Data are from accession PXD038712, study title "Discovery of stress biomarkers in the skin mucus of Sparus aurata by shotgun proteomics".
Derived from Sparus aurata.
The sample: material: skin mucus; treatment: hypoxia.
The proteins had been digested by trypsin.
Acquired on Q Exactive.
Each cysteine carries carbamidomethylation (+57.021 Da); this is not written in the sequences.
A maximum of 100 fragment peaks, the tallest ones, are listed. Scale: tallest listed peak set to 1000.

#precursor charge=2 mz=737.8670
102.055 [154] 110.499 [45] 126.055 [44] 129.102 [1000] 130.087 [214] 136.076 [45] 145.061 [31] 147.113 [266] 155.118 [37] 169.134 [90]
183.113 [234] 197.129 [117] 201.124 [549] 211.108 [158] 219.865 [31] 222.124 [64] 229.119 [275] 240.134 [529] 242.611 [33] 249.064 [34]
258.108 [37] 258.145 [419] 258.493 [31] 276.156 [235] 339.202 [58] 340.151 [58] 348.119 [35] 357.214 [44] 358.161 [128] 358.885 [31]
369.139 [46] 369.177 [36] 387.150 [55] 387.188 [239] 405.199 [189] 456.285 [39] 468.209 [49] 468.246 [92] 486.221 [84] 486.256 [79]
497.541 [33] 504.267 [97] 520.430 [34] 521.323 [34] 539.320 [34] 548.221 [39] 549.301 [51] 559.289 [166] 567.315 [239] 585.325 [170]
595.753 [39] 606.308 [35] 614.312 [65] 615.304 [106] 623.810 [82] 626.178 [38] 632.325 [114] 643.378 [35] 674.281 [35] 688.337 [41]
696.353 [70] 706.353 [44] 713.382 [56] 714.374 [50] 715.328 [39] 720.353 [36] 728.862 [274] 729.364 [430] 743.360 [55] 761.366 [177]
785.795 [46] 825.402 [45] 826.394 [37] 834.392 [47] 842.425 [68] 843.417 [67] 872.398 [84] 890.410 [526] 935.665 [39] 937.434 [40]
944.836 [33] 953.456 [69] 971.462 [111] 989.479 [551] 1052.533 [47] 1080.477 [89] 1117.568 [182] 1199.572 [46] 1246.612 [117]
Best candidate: EVEKVEEQVEEK
Posterior probability: 0.99
Lower-ranked matches: none
PTMs: none
Error: -0.3 ppm
Share of listed intensity explained: 77%
Bond coverage: 10 of 11
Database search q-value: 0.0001
Organism: Sparus aurata
Neutral mass: 1473.719 Da
Stretches of unproven order: E1-V2
Peak labels: 102.055 a_1; 129.102 y_1-H2O; 130.087 y_1-NH3; 147.113 y_1; 201.124 a_2; 211.108 b_2-H2O; 229.119 b_2; 258.108 int EQ; 258.145 y_2-H2O; 276.156 y_2; 339.202 int VEK-H2O; 340.151 b_3-H2O; 357.214 int VEK; 358.161 b_3; 369.139 int EEQ-H2O; 387.150 int EEQ; 387.188 y_3-H2O; 405.199 y_3; 456.285 int VEKV; 468.246 b_4-H2O; 486.221 int VEEQ; 486.256 b_4; 504.267 y_4; 559.289 y_9(2+); 567.315 b_5-H2O; 585.325 b_5; 614.312 y_5-H2O; 615.304 y_5-NH3; 623.810 y_10(2+); 632.325 y_5; 696.353 b_6-H2O; 714.374 b_6; 728.862 precursor-H2O(2+); 729.364 precursor-H2O(2+) M+1; 743.360 y_6-H2O; 761.366 y_6; 825.402 b_7-H2O; 843.417 b_7; 872.398 y_7-H2O; 890.410 y_7; 953.456 b_8-H2O; 971.462 b_8; 989.479 y_8; 1052.533 b_9-H2O; 1117.568 y_9; 1199.572 b_10; 1246.612 y_10